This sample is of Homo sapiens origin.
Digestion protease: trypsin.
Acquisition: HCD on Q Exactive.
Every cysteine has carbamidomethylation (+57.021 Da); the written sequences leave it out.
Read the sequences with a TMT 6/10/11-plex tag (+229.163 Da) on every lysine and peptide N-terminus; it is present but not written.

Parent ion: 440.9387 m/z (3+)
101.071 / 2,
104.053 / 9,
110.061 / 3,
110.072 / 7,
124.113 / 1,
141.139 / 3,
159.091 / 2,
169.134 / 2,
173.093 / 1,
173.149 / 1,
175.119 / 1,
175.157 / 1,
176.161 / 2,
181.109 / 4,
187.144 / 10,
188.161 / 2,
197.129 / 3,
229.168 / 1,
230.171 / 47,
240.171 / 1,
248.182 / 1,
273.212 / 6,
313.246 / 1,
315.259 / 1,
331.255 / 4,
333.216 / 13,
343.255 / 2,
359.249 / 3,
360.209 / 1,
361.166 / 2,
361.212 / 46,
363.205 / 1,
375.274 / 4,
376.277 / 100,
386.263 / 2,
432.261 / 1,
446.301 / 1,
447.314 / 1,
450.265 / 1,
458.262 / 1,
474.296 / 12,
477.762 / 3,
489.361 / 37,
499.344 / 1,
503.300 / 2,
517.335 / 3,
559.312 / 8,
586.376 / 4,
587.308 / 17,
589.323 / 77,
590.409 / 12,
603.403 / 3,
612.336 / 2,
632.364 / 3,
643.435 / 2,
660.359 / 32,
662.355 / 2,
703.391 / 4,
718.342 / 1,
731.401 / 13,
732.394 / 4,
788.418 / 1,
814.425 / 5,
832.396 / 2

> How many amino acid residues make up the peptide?
Number of residues: 8.

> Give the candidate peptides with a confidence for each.
MIDAATLK
Posterior probability: 98%

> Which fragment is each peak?
- y1, 376.277
- y2, 489.361
- y3, 590.409
- b1, 361.212
- b2, 474.296
- b3, 589.323
- b4, 660.359
- b5, 731.401
- y1-NH3, 359.249
- y4-H2O, 643.435
- a1, 333.216
- a2, 446.301
- a4, 632.364
- internal AT, 173.093
- imm M, 104.053
- cleaved tag, 230.171

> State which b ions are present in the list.
b1, b2, b3, b4 and b5.

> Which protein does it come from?
Fibrinogen gamma chain (FGG, P02679), residues 104 to 111; the same sequence is also encoded elsewhere (other genes: 1).

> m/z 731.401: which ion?
That's b5 at m/z 731.401, in other words the first 5 residues (MIDAA), charge 1+.

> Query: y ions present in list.
y1, y2 and y3.